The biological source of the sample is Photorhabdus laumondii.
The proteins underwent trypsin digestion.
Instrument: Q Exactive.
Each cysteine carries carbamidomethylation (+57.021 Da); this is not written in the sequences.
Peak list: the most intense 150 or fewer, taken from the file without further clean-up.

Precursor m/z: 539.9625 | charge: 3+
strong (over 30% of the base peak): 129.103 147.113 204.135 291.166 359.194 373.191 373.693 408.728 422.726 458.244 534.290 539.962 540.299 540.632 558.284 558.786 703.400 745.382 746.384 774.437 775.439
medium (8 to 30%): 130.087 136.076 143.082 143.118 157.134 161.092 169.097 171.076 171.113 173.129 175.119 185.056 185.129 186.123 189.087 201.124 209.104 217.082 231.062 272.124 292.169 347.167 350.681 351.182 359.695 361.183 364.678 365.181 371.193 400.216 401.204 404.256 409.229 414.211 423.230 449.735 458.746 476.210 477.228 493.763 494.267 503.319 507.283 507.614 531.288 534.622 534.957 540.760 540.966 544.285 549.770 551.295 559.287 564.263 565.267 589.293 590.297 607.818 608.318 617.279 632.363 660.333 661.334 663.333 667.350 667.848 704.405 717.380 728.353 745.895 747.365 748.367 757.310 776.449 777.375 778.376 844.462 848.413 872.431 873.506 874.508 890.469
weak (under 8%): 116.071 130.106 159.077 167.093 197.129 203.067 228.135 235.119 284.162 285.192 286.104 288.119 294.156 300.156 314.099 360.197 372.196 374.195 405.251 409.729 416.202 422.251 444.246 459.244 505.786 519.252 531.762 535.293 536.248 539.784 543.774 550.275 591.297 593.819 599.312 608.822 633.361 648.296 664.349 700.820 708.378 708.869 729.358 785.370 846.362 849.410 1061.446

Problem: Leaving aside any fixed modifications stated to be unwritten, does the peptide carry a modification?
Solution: No modification to report.

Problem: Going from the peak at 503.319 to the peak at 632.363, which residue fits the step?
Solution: The residue matching the gap of 129.044 is glutamate (E), residue mass 129.043.

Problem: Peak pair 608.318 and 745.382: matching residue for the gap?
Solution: The match is histidine (H): gap 137.064, residue mass 137.059.

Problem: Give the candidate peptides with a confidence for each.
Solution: KGVHEGHVAAEVISGK
How sure: 99%

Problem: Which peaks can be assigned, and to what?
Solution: 129.10: y1-H2O; 130.09: y1-NH3; 130.11: y1-H2O isotope; 143.08: int AA; 143.12: int VA-CO; 147.11: y1; 169.10: b2-NH3; 171.11: int VA; 173.13: int IS-CO; 186.12: b2; 201.12: int IS; 204.14: y2; 272.12: int AAE; 285.19: b3; 291.17: y3; 292.17: y3 isotope; 294.16: int GVH; 300.16: int AEV; 364.68: b7-NH3^2+; 365.18: b7-NH3^2+ isotope; 371.19: int VAAE; 372.20: int VAAE isotope; 373.19: b7^2+; 373.69: b7^2+ isotope; 374.20: b7^2+ 2nd isotope; 404.26: y4; 405.25: y4 isotope; 414.21: b8-NH3^2+; 422.25: b4; 422.73: b8^2+; 423.23: b8^2+ isotope; 449.74: b9-NH3^2+; 458.24: b9^2+; 458.75: b9^2+ isotope; 459.24: b9^2+ 2nd isotope; 493.76: b10^2+; 494.27: b10^2+ isotope; 503.32: y5; 505.79: y10^2+; 539.96: parent^3+; 540.30: parent^3+ isotope; 540.63: parent^3+ 2nd isotope; 540.97: parent^3+ 3rd isotope; 549.77: b11-NH3^2+; 550.28: b11-NH3^2+ isotope; 551.30: b5; 558.28: b11^2+; 558.79: b11^2+ isotope; 559.29: b11^2+ 2nd isotope; 607.82: b12^2+; 608.32: b6; 632.36: y6; 633.36: y6 isotope; 667.35: y13^2+; 667.85: y13^2+ isotope; 703.40: y7; 704.41: y7 isotope; 717.38: a7; 728.35: b7-NH3; 729.36: b7-NH3 isotope; 745.38: b7; 746.38: b7 isotope; 774.44: y8; 775.44: y8 isotope; 776.45: y8 2nd isotope; 873.51: y9; 874.51: y9 isotope

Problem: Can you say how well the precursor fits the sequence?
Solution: The m/z calculates to 539.9618, so the error is +1.4 ppm.

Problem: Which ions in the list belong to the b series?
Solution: b2, b3, b4, b5, b6, b7, b8, b9, b10, b11 and b12.

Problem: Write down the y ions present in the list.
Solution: y1, y2, y3, y4, y5, y6, y7, y8, y9, y10 and y13.